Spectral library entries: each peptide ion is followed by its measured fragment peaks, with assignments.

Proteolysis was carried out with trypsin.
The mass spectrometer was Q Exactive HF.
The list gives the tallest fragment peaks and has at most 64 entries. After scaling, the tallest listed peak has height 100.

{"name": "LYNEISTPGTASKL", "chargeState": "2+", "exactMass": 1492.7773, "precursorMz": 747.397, "peak_mz": [136.076,129.102,673.393,249.161,244.093,120.081,277.155,810.449,216.098,542.293,327.167,226.082,216.433,175.119,302.842,861.472,216.411,774.432,141.102,216.135,1105.553,201.123,391.196,278.113,628.321,260.196,347.229,357.177,426.202,414.202,185.093,235.117,147.113,215.139,394.655,974.537,197.128,173.092,592.285,475.219,294.774,124.881,256.128,407.152,379.153,399.119,147.076,153.315], "I": [100,80,66,50,35,33,27,25,23,22,22,22,20,18,18,18,18,16,16,16,14,14,14,13,12,12,12,12,12,11,11,11,11,11,10,10,10,10,10,9,9,9,9,9,9,8,8,8], "ann": ["imm Y","","y7","a2","","","b2","","","internal PGTASK","internal PGTA","","","","","y9","","y8","","","","","b3","","","y2","y3","internal NEI","","","","","","","","y10","","","","","","","internal TPG","internal YNE","","","",""]}
How sure: confident, 99%

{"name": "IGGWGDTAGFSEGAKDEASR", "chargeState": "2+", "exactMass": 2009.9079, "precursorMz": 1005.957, "peak_mz": [159.091,1253.575,462.231,1049.484,833.410,1324.614,175.119,577.256,512.245,962.454,129.102,1597.712,386.219,333.188,1425.654,1196.561,244.109,705.354,301.128,136.076,132.081,473.174,358.148,216.115,228.134,1008.424,274.103,120.081,262.151,1540.674,359.136,255.145,327.132,414.213,171.112,713.327,602.341,1427.649,471.234,776.384,187.087,341.143,130.065,261.121,345.140,495.221,212.102,1326.602,230.113,155.081,416.260,997.440,949.415,226.118,416.154,586.259,531.220,799.356,143.081,273.134,183.113,126.055,272.171,1154.488], "I": [100,89,83,75,63,47,41,36,34,32,31,30,29,29,27,26,24,23,19,17,15,15,15,15,14,14,14,14,13,12,12,12,11,11,11,10,10,10,10,10,10,10,10,10,9,9,9,9,9,8,8,8,8,8,8,8,8,8,8,7,7,7,7,7], "ann": ["imm W","y12","y4","","y8","y13","y1","y5","","","","y16","a4","y3","y14","y11","internal GW","y6","internal GGW","","","","internal GGWG","","b3","","internal GDT","imm F","y2","y15","internal WGD","","","b4","b2","y14²⁺","","","b5","y7","","","","","internal GDTA","","internal TAG-H2O","","internal TAG","","","precursor-NH3²⁺","y19²⁺","","internal GWGD","b6","","y16²⁺","","","","","",""]}
How sure: confident, 99%